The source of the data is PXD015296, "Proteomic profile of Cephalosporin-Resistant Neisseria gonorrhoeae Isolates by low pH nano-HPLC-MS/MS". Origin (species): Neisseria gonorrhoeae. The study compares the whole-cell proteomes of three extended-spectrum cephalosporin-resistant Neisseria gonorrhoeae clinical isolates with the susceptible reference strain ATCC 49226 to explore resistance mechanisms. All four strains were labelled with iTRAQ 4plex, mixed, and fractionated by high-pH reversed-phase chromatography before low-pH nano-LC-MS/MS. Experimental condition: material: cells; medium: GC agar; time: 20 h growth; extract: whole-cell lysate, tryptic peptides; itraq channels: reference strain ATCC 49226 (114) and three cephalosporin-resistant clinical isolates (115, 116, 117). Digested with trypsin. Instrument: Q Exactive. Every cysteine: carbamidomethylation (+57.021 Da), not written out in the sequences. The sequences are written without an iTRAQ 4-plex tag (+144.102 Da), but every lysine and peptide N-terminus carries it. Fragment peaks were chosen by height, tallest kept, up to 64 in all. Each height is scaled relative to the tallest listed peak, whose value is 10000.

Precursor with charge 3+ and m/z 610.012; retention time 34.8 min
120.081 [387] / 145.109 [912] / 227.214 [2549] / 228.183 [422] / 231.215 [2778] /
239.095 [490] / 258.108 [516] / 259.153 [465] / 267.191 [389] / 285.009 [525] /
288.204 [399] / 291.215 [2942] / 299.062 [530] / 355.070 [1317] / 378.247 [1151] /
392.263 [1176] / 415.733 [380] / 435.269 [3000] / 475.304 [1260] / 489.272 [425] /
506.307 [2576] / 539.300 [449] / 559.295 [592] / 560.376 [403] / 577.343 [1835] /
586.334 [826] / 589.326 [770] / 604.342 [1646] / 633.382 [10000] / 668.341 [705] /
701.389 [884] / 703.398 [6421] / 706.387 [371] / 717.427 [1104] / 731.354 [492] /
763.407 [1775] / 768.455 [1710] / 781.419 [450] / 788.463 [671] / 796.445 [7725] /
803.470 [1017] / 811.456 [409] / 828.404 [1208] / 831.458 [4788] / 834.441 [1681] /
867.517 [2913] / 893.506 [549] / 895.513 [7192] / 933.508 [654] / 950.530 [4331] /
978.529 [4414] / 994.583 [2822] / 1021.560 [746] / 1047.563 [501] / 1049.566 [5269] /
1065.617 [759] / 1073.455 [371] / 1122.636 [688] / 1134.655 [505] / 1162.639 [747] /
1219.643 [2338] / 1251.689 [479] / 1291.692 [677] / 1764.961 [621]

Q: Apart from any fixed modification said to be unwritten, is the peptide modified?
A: No, none.

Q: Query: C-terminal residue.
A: Residue: lysine (K).

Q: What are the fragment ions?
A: 291.215 y1, 378.247 y2, 435.269 y3, 506.307 y4, 577.343 y5, 706.387 y6, 763.407 y7, 834.441 y8, 933.508 y9, 633.382 b3, 796.445 b4, 895.513 b5, 994.583 b6, 1065.617 b7, 1122.636 b8, 1251.689 b9, 589.326 y11-H2O²⁺, 768.455 a4, 867.517 a5, 258.108 internal AGE, 145.109 intact tag

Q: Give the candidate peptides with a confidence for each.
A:
* KTDYVVAGEAAGSK, 0.99
Likely interfering peptide: GNKDQFAIEM[Oxidation]TK/3 at m/z 610.66, with 392.263 y2, 539.300 y3, 668.341 y4, 703.398 b4, 831.458 b5, 978.529 b6, 1049.566 b7, 1162.639 b8, 1291.692 b9